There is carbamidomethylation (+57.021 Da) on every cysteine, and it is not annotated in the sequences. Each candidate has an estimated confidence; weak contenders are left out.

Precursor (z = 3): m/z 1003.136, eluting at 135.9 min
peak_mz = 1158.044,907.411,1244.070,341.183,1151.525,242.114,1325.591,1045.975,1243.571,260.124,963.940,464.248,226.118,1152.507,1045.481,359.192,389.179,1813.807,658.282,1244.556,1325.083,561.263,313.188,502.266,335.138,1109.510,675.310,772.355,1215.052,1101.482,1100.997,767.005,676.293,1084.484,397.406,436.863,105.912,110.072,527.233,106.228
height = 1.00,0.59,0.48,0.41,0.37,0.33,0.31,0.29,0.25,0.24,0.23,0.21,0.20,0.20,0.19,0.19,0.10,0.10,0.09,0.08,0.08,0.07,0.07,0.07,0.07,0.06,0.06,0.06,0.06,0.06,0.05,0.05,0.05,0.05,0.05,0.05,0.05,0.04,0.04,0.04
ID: SATVYGNPQYLPLDEAHPTGGCTNPYGK
Confidence: very likely
PTMs: only the fixed ones
Formula: C132H195N35O44S
Theoretical neutral mass: 3006.3818 Da
Bond coverage: 11 of 27
Protein match: UDP-glucose 4-epimerase (GALE, Q14376)
Position in protein: 132-159
Protein's organism: Homo sapiens
Order taken from the database: S1-T3, P12-H17, P18-N24, P25-K28
Explained peaks: H immonium = 110.07 | int(PQ) = 226.12 | b(3)-H2O = 242.11 | b(3) = 260.12 | b(4)-H2O = 341.18 | b(4) = 359.19 | int(PQY) = 389.18 | y(4) = 464.25 | int(PQYL) = 502.27 | b(6)-H2O = 561.26 | b(7)-H2O = 675.31 | b(7)-NH3 = 676.29 | b(8)-H2O = 772.36 | y(17)++ = 907.41 | y(18)++ = 963.94 | y(19)++ = 1045.48 | y(19)++ 13C = 1045.98 | y(20)-NH3++ = 1101.00 | y(20)++ = 1109.51 | y(11) = 1151.53 | y(21)++ = 1158.04 | y(22)++ = 1215.05 | y(23)++ = 1243.57 | y(23)++ 13C = 1244.07 | y(24)++ = 1325.08 | y(17) = 1813.81

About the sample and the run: Sample organism: Homo sapiens. Sample conditions: material: colorectal tissue, microdissected cells (FFPE); clinical group: cancer. MS2 fragmentation method: HCD.